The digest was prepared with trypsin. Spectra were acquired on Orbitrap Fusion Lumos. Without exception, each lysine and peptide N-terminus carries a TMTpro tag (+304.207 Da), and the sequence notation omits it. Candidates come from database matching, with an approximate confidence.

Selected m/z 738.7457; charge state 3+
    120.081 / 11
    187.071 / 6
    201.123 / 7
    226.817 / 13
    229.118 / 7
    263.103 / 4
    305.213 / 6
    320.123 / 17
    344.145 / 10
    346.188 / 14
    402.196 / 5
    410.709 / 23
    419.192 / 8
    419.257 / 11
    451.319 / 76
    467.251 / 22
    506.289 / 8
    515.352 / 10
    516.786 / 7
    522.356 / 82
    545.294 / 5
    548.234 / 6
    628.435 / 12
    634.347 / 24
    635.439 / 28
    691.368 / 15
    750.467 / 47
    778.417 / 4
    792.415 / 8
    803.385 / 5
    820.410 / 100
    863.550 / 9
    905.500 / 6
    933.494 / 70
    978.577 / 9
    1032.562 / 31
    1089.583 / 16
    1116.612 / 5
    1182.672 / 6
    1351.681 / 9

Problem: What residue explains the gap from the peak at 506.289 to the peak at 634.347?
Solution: Subtraction gives 128.058, which matches the residue mass of glutamine (Q) (128.059).

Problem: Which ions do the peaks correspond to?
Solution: 120.081 [F immonium], 187.071 [GE internal], 201.123 [DI-CO internal], 229.118 [DI internal], 263.103 [FD internal], 305.213 [intact tag], 320.123 [GFD internal], 344.145 [DID internal], 419.192 [VGFD internal], 419.257 [b1], 451.319 [y1], 506.289 [b2], 522.356 [y2], 634.347 [b3], 635.439 [y3], 691.368 [b4], 750.467 [y4], 792.415 [a5], 803.385 [b5-NH3], 820.410 [b5], 863.550 [y5], 905.500 [a6], 933.494 [b6], 978.577 [y6], 1032.562 [b7], 1089.583 [b8], 1182.672 [y8], 1351.681 [b10]

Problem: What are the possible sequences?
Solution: NSQGELVGFDIDLAK, probability 0.99